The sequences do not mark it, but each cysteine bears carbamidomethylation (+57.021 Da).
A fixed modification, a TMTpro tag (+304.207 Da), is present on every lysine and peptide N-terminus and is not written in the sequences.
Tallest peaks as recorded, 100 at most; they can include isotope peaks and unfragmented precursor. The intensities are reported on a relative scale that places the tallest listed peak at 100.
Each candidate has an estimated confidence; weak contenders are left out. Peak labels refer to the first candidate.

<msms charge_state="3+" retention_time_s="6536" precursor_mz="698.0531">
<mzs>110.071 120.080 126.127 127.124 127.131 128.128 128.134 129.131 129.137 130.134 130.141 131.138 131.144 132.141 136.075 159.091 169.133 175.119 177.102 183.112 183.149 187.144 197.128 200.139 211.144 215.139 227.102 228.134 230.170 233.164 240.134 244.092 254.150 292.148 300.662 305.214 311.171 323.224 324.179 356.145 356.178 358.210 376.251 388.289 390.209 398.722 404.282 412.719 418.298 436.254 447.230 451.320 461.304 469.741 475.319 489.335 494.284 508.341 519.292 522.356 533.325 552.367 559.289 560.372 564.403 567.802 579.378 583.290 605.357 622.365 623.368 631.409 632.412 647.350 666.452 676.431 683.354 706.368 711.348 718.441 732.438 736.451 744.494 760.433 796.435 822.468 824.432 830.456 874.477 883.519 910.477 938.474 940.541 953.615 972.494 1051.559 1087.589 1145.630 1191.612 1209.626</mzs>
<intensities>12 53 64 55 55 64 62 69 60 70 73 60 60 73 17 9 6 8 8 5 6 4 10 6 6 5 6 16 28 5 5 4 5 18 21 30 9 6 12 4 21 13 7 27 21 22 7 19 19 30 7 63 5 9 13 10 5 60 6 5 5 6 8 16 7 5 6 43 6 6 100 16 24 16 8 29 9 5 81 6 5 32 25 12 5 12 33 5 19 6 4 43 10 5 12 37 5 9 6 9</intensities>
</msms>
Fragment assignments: y3 = 623.368, b3 = 711.348, reporter ion = 130.141, reporter ion = 132.141, reporter ion = 130.134, reporter ion = 129.131, reporter ion = 128.128, reporter ion = 126.127, y1 = 451.320, reporter ion = 128.134, reporter ion = 131.144, reporter ion = 131.138, y2 = 508.341, reporter ion = 129.137, reporter ion = 127.131, reporter ion = 127.124, immonium F = 120.080, b2 = 583.290, b5 = 938.474, b6 = 1051.559, b4 = 824.432, y4 = 736.451, whole tag = 305.214, b1 = 436.254, b5-64 = 874.477, b3-64 = 647.350, int. IN = 228.134, b4-64 = 760.433, int. LT-18 = 197.128, y6 = 940.541, a3 = 683.354, b8-64 = 1145.630, b8 = 1209.626, y4-18 = 718.441, int. IN-28 = 200.139, y3-18 = 605.357, b8-18 = 1191.612, b2-64 = 519.292, y5 = 883.519, a4 = 796.435, int. LT = 215.139, a5 = 910.477, int. LT-28 = 187.144
Matches:
1) MM(+15.99)QINLTGFLN(+0.98)GK - confident
Mods: oxidation on M2 and deamidation on N11
Share of listed intensity explained: 71%
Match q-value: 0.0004

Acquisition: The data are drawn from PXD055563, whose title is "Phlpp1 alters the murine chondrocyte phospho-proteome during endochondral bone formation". The sample is from Mus musculus. Sample conditions: material: chondrocytes; extract: total protein (unenriched); fraction: 04. Proteolytic enzyme: trypsin. Instrument = Orbitrap Fusion Lumos.